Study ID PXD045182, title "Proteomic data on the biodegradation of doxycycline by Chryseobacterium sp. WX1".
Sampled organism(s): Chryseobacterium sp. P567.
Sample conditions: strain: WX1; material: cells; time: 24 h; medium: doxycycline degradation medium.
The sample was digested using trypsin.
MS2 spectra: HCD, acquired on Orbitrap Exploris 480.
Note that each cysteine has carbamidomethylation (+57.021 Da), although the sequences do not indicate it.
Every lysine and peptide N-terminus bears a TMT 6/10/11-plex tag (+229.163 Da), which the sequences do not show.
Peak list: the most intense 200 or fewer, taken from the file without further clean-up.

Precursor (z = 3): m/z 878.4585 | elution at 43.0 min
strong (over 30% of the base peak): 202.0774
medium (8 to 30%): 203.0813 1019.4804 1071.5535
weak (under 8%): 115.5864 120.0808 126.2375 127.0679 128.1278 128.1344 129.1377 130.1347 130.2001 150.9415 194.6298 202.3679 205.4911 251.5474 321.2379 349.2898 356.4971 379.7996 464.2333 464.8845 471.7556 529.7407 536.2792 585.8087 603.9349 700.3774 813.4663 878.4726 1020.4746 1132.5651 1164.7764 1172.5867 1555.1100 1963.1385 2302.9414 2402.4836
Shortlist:
1. VAGENIEEVAFIIGDFGPEIER - tentative, 60%
Peaks accounted for: 1019.48: y9 | 1071.55: b8 | 700.38: b5 | 813.47: b6 | 1020.47: y9 iso1 | 129.14: reporter | 128.13: reporter | 120.08: imm(F) | 1132.57: y10 | 128.13: reporter | 130.13: reporter